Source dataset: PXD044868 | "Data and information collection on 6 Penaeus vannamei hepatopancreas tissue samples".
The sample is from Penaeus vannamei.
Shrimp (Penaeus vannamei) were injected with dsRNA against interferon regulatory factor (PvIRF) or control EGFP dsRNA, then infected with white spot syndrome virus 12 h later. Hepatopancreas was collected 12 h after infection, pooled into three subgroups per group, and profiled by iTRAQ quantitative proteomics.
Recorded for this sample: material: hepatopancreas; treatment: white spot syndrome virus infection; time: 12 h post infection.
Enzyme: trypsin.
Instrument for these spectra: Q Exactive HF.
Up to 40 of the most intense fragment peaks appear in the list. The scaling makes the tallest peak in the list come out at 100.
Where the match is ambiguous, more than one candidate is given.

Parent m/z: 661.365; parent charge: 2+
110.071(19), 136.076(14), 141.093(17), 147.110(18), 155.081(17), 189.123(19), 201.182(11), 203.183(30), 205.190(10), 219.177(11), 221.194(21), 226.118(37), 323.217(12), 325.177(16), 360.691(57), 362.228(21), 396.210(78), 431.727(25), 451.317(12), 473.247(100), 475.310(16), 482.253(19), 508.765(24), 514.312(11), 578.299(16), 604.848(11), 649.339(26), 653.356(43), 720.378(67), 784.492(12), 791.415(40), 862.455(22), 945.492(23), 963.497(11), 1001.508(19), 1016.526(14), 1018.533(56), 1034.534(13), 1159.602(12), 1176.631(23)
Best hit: [iTRAQ8plex]-GSEAAAATAVVA [very high, 99%]
Molecular formula: C49[13C]7H96N15[15N]O20
Calculated mass: 1320.7192 Da
Backbone bonds with an ion: 9 of 11
Protein match: Serpin 3 (A0A0A0U6U7)
Specificity: one end was not made by the enzyme
Residues whose order the peaks leave open: S2-E3, V11-A12
What each peak is: 189.123 [y2] | 362.228 [b1] | 578.299 [b3] | 649.339 [b4] | 720.378 [b5] | 791.415 [b6] | 862.455 [b7] | 945.492 [b8-H2O] | 963.497 [b8] | 1016.526 [b9-H2O] | 1034.534 [b9]